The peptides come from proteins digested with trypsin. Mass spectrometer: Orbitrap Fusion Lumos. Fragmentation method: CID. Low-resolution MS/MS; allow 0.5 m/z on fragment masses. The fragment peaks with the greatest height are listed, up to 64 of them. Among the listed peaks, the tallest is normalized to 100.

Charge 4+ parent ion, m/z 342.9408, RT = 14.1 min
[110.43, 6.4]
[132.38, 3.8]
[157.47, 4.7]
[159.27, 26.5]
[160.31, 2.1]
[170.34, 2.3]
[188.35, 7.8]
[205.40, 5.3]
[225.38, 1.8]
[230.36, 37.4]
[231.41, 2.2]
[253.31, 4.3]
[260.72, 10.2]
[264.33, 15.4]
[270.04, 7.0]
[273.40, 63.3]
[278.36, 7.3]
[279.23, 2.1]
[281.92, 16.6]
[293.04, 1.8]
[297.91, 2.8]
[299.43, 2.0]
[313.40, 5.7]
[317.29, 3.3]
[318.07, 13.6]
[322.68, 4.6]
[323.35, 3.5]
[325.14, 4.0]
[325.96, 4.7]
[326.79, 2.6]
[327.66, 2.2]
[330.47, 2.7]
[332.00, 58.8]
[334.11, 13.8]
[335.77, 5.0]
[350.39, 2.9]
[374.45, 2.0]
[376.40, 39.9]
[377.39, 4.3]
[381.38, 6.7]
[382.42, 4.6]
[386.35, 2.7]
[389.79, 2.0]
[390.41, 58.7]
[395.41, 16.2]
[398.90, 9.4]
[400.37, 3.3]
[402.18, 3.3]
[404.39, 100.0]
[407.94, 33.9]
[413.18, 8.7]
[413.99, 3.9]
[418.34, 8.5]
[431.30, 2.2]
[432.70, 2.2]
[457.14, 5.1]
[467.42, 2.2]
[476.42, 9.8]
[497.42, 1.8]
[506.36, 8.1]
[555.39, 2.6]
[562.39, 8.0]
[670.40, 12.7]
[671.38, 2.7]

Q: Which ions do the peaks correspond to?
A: 159.27 = imm(W) | 281.92 = y(2)++ | 317.29 = b(1)+ | 318.07 = y(5)+++ | 332.00 = b(6)+++ | 376.40 = y(1)+ | 377.39 = y(1)+ isotope | 390.41 = a(2)+ | 395.41 = b(5)-H2O++ | 398.90 = y(4)-H2O++ | 404.39 = b(5)++ | 407.94 = y(4)++ | 418.34 = b(2)+ | 476.42 = y(5)++ | 555.39 = b(3)+ | 562.39 = y(2)+ | 670.40 = b(4)+ | 671.38 = b(4)+ isotope

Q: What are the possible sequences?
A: [TMT6plex]-STHDHWK[TMT6plex] (confidence 99%)

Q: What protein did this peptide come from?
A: Inorganic pyrophosphatase (PPA1, Q15181), residues 222 to 228.

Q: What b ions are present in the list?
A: b1, b2, b3, b4, b5 and b6.

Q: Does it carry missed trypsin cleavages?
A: It has none.

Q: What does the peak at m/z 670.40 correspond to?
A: m/z 670.40 is labelled b(4)+, which refers to the first 4 residues (STHD), charge 1+.